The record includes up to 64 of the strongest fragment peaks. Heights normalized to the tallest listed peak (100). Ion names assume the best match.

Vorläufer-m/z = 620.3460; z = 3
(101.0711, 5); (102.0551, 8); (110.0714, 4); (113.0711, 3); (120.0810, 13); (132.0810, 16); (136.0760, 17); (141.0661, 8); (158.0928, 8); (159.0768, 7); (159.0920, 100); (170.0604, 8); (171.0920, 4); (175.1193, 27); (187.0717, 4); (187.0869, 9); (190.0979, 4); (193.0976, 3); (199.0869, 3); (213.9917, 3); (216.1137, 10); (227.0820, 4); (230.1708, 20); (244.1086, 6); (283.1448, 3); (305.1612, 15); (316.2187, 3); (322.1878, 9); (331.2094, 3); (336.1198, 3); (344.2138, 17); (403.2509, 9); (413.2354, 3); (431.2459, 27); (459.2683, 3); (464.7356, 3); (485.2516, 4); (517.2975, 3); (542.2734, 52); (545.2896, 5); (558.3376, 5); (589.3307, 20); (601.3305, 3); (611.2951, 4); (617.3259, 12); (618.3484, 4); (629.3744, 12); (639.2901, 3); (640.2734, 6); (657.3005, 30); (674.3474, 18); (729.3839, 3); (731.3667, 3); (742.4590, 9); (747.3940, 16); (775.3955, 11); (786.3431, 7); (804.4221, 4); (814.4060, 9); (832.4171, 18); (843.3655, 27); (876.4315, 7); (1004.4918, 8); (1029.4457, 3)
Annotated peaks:
immonium Q	101.0711
immonium E	102.0551
y1-NH3+	158.0928
immonium W	159.0920
y1+	175.1193
tag ion	230.1708
y3+	331.2094
y4+	459.2683
b2+	517.2975
y5+	558.3376
b3+	618.3484
y6+	629.3744
b4-H2O+	729.3839
y7+	742.4590
b4+	747.3940
b5+	876.4315
b6+	1004.4918
Hits:
#1 [TMT6plex]-WTTEEQLLAVQGVR, confident, 99%
Chemical formula: C80[13C]4H136N21[15N]O25
Calculated mass: 1858.0152 Da
Mass error: +0.5 ppm
Bond coverage: 11 of 13
Taxon: Homo sapiens
Residues the ladder does not order: W1-T2, G12-V13

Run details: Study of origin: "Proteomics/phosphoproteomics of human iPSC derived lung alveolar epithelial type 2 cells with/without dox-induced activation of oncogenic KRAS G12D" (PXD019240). The sample is from Homo sapiens. Digest: trypsin. The instrument in this experiment was Q Exactive HF-X. The software merged each recognised isotope cluster into one peak at charge 1.